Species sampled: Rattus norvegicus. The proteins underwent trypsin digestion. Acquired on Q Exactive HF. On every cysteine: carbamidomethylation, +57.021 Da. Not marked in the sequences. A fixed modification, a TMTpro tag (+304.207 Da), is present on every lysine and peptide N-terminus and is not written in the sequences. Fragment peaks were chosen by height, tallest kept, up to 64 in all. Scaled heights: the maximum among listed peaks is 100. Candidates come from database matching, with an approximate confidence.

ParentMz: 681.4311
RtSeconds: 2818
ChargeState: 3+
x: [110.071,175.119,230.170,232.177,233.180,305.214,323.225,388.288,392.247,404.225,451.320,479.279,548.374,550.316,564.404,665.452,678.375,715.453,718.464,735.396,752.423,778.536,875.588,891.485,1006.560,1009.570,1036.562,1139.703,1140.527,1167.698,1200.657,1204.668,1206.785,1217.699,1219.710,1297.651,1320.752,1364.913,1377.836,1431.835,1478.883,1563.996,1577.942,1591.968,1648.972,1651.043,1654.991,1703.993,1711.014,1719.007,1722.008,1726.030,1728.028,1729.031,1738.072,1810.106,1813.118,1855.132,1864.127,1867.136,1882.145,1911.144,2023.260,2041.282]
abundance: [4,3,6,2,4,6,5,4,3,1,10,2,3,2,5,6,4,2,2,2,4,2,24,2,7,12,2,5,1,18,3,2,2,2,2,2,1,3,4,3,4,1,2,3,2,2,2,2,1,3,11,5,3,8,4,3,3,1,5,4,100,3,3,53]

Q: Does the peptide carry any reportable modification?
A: No modification to report.

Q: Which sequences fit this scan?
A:
1. SSAQGKPLTLK (prob. 99%)

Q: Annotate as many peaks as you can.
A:
305.214  cleaved tag
392.247  b1
451.320  y1
479.279  b2
550.316  b3
564.404  y2
665.452  y3
678.375  b4
735.396  b5
778.536  y4
875.588  y5
1139.703  a6
1167.698  b6
1364.913  y7
1377.836  b8
1478.883  b9
1563.996  y9
1591.968  b10
1651.043  y10

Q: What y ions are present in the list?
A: y1, y2, y3, y4, y5, y7, y9 and y10.